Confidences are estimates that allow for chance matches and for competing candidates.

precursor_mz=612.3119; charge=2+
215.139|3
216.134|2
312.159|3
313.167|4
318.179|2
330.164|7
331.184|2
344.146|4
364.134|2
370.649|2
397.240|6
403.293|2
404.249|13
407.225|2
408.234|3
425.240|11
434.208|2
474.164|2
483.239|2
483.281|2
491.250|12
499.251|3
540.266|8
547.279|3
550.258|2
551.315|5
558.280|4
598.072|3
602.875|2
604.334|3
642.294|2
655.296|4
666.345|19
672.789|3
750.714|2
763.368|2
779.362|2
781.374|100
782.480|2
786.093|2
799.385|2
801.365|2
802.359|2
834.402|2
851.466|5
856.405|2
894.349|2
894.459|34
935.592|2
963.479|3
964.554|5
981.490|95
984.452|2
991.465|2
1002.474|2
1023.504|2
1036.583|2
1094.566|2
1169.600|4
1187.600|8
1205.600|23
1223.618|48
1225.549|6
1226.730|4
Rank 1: ELSLDDFK[+72.0211]GK (fair)
Neutral mass: 1222.609 Da
Fragment ions: 404.249 is y3+, 551.315 is y4+, 666.345 is y5+, 781.374 is y6+, 894.459 is y7+, 981.490 is y8+, 491.250 is y8++, 1094.566 is y9+, 330.164 is b3+, 558.280 is b5+, 763.368 is y6-H2O+, 963.479 is y8-H2O+, 312.159 is b3-H2O+, 425.240 is b4-H2O+, 540.266 is b5-H2O+, 655.296 is b6-H2O+, 802.359 is b7-H2O+, 1002.474 is b8-H2O+, 215.139 is a2+, 1223.618 is prec+, 344.146 is internal-LDD

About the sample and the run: The sample is from Mus musculus. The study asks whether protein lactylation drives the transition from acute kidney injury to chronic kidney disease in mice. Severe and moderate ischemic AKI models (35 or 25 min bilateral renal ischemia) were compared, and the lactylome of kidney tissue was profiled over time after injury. Sample conditions: material: kidney. Proteolytic enzyme: trypsin. For these measurements the instrument was timsTOF Pro. Fragments with a clear isotope pattern were recalculated as singly charged ions.